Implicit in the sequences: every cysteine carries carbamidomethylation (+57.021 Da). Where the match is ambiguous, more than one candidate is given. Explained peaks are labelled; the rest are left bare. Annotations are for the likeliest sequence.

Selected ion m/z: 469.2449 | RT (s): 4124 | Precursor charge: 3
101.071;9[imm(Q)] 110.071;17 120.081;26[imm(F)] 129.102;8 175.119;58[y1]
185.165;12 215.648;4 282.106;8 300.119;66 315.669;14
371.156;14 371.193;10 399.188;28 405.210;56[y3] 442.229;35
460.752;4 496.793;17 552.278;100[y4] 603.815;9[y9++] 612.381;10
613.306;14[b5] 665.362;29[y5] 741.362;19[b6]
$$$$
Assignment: AQREQQLFTER
Estimated probability: 0.99
Modified residues: none; Molecular formula: C59H96N20O20; Intensity explained: 56%; Bonds covered: 6 of 10; Precursor neutral mass: 1404.713 Da

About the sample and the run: The biological material was derived from Pseudomonas putida KT2440. Sample conditions: strain: PaW85 (KT2440 isogenic); material: whole cells; genotype: wild type; medium: M9 glucose + casamino acids; time: mid-log phase. Proteolysis was carried out with trypsin. The instrument was LTQ Orbitrap XL.